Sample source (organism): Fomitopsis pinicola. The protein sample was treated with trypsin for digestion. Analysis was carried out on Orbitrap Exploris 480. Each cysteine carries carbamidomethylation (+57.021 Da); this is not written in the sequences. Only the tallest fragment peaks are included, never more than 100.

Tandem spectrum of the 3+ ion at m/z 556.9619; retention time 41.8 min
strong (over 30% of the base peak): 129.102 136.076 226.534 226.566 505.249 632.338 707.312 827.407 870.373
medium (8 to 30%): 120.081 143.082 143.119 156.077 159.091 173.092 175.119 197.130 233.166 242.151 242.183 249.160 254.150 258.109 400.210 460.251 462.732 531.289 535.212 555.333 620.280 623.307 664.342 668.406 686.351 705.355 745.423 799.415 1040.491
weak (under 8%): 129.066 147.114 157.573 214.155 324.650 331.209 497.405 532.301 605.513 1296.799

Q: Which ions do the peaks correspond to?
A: 175.119 -> y1 +R; 331.209 -> y3 +GV; 460.251 -> y4 +E; 531.289 -> y5 +A; 632.338 -> y6 +T; 745.423 -> y7 +L; 664.342 -> b6; 827.407 -> b7 +Y; 462.732 -> b8^2 +P; 799.415 -> a7; 258.109 -> internal-AEG; 136.076 -> Y immonium

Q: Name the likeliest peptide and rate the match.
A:
* VQIHGEYPLTAEGVR (0.99)
Likely interfering peptide: AGIYSDSGWR (2+), giving 129.066 -> b2; 242.151 -> b3; 505.249 -> y4; 620.280 -> y5; 707.312 -> y6; 870.373 -> y7